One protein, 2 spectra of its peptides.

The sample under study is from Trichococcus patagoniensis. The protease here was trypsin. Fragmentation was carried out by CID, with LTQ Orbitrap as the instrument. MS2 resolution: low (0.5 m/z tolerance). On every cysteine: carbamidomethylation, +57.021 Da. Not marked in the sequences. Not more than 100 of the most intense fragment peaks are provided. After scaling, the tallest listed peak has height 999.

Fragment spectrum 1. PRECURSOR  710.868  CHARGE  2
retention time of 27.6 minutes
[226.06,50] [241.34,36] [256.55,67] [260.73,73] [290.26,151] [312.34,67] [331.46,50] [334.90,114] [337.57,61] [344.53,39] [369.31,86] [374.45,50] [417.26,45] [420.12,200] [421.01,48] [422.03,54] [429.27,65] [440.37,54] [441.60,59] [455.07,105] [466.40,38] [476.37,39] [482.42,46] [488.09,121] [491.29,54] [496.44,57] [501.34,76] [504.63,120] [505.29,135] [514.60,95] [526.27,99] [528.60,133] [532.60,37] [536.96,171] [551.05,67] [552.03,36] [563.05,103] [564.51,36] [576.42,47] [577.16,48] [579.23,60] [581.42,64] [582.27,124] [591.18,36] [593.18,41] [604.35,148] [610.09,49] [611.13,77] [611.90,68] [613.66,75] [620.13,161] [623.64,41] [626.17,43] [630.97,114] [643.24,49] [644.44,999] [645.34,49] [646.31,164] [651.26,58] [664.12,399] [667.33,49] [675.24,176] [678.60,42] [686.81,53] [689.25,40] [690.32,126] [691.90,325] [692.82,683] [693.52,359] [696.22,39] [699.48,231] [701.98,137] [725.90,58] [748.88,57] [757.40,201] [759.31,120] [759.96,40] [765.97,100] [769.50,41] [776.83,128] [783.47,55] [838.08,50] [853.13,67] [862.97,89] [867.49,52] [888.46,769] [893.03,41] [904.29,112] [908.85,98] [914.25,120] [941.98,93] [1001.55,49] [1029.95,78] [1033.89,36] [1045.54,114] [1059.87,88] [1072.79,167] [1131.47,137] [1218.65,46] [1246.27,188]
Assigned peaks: y2 at 290.26 | b5 at 420.12 | b5 isotope at 421.01 | a6 at 505.29 | y9++ at 536.96 | y5 at 644.44 | y5 isotope at 645.34 | b7-H2O at 646.31 | b7 at 664.12 | y12++ at 675.24 | precursor-H2O++ at 701.98 | y6 at 757.40 | b8-H2O at 759.31 | y7 at 888.46 | y8 at 1001.55 | y9 at 1072.79 | b11 at 1131.47
Peptide matches:
#1 AGGYAIMLPKEDR | very strong, 99%

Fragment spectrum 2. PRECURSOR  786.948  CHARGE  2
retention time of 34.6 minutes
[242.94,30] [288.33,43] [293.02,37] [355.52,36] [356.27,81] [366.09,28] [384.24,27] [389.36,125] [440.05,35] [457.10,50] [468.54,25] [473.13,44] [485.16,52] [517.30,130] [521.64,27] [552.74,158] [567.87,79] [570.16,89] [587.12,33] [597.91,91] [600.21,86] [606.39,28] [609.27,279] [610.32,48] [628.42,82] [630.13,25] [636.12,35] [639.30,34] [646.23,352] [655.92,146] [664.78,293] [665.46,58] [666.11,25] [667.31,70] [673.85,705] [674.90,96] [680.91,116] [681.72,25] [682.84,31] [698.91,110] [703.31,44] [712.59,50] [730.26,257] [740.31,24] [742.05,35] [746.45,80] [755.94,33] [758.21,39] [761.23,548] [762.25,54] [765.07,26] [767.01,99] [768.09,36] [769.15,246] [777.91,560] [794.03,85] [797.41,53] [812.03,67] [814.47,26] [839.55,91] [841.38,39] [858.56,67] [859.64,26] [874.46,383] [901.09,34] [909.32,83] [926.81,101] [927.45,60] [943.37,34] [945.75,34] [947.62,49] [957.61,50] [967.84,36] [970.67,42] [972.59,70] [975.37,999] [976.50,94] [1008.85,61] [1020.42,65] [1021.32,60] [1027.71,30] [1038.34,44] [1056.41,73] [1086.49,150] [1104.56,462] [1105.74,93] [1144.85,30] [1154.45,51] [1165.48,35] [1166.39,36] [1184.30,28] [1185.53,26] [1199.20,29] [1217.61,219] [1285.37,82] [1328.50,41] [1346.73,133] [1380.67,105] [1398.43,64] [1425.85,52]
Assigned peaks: y2 at 288.33 | b3 at 356.27 | y3 at 389.36 | y4 at 517.30 | y9++ at 552.74 | a5 at 570.16 | y10++ at 609.27 | y5-H2O at 628.42 | y5 at 646.23 | y11-H2O++ at 664.78 | y11++ at 673.85 | y12++ at 730.26 | y6 at 761.23 | y6 isotope at 762.25 | precursor-H2O++ at 777.91 | y7 at 874.46 | b8-H2O at 909.32 | b8 at 927.45 | y8-H2O at 957.61 | y8 at 975.37 | y8 isotope at 976.50 | b9 at 1056.41 | y9-H2O at 1086.49 | y9 at 1104.56 | y9 isotope at 1105.74 | y10 at 1217.61 | y11 at 1346.73 | b12-H2O at 1380.67
Peptide matches:
#1 LLELETLDEKTIR | very strong, 99%

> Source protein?
ATP-dependent zinc metalloprotease FtsH (ftsH, A0A2T5IPB1).

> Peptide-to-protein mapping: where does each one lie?
AGGYAIMLPKEDR (481-493), LLELETLDEKTIR (614-626).

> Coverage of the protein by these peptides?
26 of 703 residues covered (4%).